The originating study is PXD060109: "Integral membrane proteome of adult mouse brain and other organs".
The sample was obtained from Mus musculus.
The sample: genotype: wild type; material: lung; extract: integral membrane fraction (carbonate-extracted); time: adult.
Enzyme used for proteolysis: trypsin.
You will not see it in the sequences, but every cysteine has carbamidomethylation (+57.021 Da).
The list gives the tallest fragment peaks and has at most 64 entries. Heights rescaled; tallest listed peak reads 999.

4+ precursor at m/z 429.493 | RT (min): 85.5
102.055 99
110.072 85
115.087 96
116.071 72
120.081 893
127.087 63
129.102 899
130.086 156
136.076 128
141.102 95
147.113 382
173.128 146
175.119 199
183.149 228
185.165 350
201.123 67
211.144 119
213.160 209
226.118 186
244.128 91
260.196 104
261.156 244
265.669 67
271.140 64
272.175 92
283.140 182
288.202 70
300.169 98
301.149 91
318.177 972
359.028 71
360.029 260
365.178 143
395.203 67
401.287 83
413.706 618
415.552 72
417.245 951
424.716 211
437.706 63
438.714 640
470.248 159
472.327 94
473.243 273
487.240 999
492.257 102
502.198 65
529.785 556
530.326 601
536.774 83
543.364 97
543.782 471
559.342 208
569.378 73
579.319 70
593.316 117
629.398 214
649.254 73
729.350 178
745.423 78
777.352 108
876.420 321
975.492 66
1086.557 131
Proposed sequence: VKDRDDFPIVLVGNK
Confidence in the match: 0.99
PTMs: none; Chemical formula: C77H127N21O23; Explained intensity: 63%; Bond coverage: 9 of 14; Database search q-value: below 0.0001; Residues whose order the peaks leave open: V1-D6
Assigned peaks:
102.055 99 ?
110.072 85 ?
115.087 96 ?
116.071 72 ?
120.081 893 imm F
127.087 63 ?
129.102 899 y1-H2O
130.086 156 y1-NH3
136.076 128 ?
141.102 95 ?
147.113 382 y1
173.128 146 ?
175.119 199 ?
183.149 228 ?
185.165 350 internal IV-CO
201.123 67 ?
211.144 119 b2-NH3
213.160 209 internal IV
226.118 186 ?
244.128 91 y2-NH3
260.196 104 ?
261.156 244 y2
265.669 67 y5++
271.140 64 internal VGN
272.175 92 ?
283.140 182 ?
288.202 70 ?
300.169 98 y3-H2O
301.149 91 y3-NH3
318.177 972 y3
359.028 71 ?
360.029 260 ?
365.178 143 b6++
395.203 67 ?
401.287 83 ?
413.706 618 ?
415.552 72 ?
417.245 951 y4
424.716 211 ?
437.706 63 ?
438.714 640 b7++
470.248 159 ?
472.327 94 ?
473.243 273 ?
487.240 999 b8++
492.257 102 ?
502.198 65 ?
529.785 556 ?
530.326 601 y5
536.774 83 ?
543.364 97 ?
543.782 471 b9++
559.342 208 ?
569.378 73 ?
579.319 70 ?
593.316 117 b10++
629.398 214 y6
649.254 73 ?
729.350 178 b6
745.423 78 ?
777.352 108 ?
876.420 321 b7
975.492 66 ?
1086.557 131 b9